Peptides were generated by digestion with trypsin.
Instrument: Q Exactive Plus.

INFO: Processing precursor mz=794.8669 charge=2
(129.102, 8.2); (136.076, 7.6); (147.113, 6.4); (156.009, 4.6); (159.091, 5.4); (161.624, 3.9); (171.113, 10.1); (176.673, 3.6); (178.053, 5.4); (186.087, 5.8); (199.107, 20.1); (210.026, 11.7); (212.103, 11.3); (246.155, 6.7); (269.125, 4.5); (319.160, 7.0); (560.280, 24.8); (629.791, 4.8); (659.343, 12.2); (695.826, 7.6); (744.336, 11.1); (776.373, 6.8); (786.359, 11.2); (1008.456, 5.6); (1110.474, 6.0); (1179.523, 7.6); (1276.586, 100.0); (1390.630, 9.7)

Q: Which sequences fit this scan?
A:
1. TPNPGNTMSEQLGDK, secure, 99%

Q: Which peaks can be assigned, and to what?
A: y12 (1276.586); b2 (199.107); internal PN (212.103); precursor-NH3^2 (786.359); y14^2 (744.336); a2 (171.113); y13 (1390.630); y1-H2O (129.102); y13^2 (695.826); y11 (1179.523); y3 (319.160); y7 (776.373); y1 (147.113); y9 (1008.456); y12-H2O^2 (629.791); internal NPG (269.125)

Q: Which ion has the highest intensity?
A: At m/z 1276.586: y12, corresponding to the last 12 residues (PGNTMSEQLGDK), charge 1+.

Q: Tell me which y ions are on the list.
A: y1, y3, y7, y9, y11, y12, y13 and y14.